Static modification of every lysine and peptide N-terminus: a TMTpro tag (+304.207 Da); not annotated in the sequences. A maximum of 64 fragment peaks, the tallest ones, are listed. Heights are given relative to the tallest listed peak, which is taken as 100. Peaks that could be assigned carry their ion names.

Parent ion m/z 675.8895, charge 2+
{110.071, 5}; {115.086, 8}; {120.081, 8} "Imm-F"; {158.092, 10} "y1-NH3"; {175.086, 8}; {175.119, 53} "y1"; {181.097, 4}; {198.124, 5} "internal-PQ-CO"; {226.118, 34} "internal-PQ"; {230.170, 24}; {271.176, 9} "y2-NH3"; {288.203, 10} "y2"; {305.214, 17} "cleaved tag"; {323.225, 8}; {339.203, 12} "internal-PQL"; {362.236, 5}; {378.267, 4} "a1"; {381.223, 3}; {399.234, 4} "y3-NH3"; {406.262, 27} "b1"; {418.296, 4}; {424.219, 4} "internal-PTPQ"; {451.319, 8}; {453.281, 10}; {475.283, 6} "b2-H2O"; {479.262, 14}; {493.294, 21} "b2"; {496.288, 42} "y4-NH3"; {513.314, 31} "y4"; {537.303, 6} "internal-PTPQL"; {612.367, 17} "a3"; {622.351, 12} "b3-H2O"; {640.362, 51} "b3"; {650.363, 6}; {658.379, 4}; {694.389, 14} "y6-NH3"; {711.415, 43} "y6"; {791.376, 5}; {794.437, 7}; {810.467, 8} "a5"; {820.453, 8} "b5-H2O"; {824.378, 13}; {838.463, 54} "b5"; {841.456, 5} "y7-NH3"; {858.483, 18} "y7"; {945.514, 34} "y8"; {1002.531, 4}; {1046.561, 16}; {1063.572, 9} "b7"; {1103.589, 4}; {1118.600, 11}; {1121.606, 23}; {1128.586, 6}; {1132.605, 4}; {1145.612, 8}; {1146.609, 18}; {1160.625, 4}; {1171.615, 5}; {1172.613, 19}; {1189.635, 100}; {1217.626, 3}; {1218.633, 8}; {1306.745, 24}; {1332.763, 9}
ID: TSFPTPQLR
Certainty: 99%
Modifications: only the fixed ones
Theoretical neutral mass: 1349.7628 Da
Share of listed intensity explained: 59%
Bonds covered: 6 of 8
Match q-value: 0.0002
Protein match: cGMP-inhibited 3',5'-cyclic phosphodiesterase 3B (Pde3b, Q61409)
Protein positions: 410-418
Order not shown by the fragments: P4-T5, P6-Q7

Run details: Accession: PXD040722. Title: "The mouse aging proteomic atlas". The sample under study is from Mus musculus. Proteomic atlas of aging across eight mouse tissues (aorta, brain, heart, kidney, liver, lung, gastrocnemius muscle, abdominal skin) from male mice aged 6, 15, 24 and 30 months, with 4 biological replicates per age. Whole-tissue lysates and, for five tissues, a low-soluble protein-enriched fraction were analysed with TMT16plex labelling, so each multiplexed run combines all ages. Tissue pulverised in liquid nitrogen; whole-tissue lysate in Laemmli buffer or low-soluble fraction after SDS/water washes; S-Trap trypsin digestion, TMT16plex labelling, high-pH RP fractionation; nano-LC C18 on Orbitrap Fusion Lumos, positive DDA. Sample conditions: strain: C57BL/6J; genotype: wild type; mixed in run: ages 6, 15, 24 and 30 months. For digestion, trypsin was used. Run on Orbitrap Fusion Lumos.